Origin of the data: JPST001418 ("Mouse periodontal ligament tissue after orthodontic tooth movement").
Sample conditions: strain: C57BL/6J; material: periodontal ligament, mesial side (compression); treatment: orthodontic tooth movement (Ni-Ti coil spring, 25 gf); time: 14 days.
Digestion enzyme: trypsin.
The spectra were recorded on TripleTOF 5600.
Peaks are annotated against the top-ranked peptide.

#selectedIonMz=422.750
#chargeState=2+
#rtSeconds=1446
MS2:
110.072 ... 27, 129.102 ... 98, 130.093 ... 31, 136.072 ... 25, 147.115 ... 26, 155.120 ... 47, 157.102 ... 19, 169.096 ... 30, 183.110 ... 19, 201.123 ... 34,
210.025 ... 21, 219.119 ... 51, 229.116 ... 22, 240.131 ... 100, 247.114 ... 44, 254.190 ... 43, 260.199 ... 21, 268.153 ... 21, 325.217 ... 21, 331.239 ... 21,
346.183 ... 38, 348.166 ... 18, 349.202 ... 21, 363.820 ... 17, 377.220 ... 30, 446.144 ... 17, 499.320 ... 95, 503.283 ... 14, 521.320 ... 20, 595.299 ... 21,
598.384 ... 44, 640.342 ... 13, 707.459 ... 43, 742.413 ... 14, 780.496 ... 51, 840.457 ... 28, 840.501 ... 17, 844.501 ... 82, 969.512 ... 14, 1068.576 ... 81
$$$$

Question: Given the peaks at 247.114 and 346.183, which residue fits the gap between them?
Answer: The observed gap, 99.069, agrees with the residue mass of valine (V), 99.068.

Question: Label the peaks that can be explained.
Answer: {"147.115": "y1", "260.199": "y2", "331.239": "y3", "499.320": "y5", "598.384": "y6", "247.114": "b2", "346.183": "b3", "129.102": "y1-H2O", "219.119": "a2", "844.501": "precursor"}

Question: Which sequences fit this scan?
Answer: M[+15.9949]VVPAALK, secure, 99%

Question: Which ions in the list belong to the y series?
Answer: y1, y2, y3, y5 and y6.

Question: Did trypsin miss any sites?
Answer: Zero missed sites.

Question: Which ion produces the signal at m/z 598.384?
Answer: The ion y6 gives the peak at m/z 598.384; it corresponds to the last 6 residues (VPAALK), charge 1+.

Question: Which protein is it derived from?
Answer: Large ribosomal subunit protein uL13 (Rpl13a, P19253), residues 118 to 125 (other genes whose proteins hold it: 1).